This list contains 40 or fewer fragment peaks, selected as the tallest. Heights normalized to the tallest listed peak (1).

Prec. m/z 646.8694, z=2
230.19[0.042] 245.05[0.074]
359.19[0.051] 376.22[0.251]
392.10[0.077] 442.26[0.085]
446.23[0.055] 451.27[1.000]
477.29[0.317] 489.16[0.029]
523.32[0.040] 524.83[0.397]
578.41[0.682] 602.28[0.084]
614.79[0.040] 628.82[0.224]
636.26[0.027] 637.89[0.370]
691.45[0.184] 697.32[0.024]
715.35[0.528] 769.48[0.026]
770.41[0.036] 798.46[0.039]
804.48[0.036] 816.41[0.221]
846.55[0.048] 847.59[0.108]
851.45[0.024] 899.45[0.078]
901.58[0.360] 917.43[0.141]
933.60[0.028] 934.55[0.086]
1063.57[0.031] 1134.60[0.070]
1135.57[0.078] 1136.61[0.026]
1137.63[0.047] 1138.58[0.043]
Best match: DEFPLLTTK(+229.16)
Confidence in the match: very strong
Mods: a TMT 6/10/11-plex tag on K9 | Molecular formula: C57[13C]4H98N11[15N]O18 | Calculated mass: 1291.7227 Da | Precursor mass error: +1.2 ppm | Intensity explained: 82% | Backbone bonds with an ion: 7 of 8 | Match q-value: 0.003 | Order not shown by the fragments: D1-E2
Interpreted peaks: {"376.22": "y(1) +K(+229.16)", "477.29": "y(2) +T", "578.41": "y(3) +T", "691.45": "y(4) +L", "804.48": "y(5) +L", "901.58": "y(6) +P", "451.27": "y(6)^2", "524.83": "y(7)^2 +F", "245.05": "b(2) +DE", "392.10": "b(3) +F", "489.16": "b(4) +P", "602.28": "b(5) +L", "715.35": "b(6) +L", "816.41": "b(7) +T", "917.43": "b(8) +T", "359.19": "y(1)-NH3", "442.26": "y(6)-H2O^2", "697.32": "b(6)-H2O", "798.46": "b(7)-H2O", "899.45": "b(8)-H2O", "637.89": "precursor-H2O^2"}

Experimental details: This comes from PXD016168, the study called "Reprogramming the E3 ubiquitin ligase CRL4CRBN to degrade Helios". The origin of the sample is Homo sapiens. Conditions of this sample: run type: fraction series; strain: Jurkat; material: cells; health: T-cell acute lymphoblastic leukemia cell line; time: 4 hours; tmt channels: vehicle (DMSO) x3, ALV1 1 µM, ALV2 1 µM; fraction: 4. Proteolysis: trypsin. Instrument: Orbitrap Fusion Lumos; fragmentation: CID. MS2 resolution: low (0.5 m/z tolerance).